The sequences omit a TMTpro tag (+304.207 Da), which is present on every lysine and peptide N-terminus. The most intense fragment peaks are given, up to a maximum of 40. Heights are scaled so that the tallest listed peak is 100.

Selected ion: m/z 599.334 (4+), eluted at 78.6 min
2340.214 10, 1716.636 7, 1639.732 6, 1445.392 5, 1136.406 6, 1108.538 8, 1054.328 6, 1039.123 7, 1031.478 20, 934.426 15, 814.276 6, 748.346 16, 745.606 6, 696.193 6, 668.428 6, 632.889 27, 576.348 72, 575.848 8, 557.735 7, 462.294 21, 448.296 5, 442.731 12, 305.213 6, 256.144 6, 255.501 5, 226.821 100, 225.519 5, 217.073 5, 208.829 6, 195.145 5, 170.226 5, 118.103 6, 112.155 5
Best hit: GEKIDIVPWDEDITR (0.90)
Mods: only the fixed ones
Matched intensity: 40%
Bond coverage: 6 of 14
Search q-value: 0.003
Protein: Transcription termination/antitermination protein NusA (nusA, Q6MMS7)
Residues: 273-287
Taxon: Bdellovibrio bacteriovorus
Precursor neutral mass: 2393.307 Da
Ions assigned:
y6	748.346
y7	934.426
y8	1031.478
b3++	462.294
b5++	576.348
b6++	632.889
whole tag	305.213

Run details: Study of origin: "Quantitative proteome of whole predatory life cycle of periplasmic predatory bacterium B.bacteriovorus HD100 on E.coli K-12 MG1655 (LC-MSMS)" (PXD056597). In terms of species, the sample is from Bdellovibrio bacteriovorus HD100. The sample: strain: HD100 and K-12 MG1655; material: cell pellet; genotype: wild type; medium: Ca/HEPES buffer. Protease: trypsin. Spectra were acquired on Orbitrap Fusion Lumos.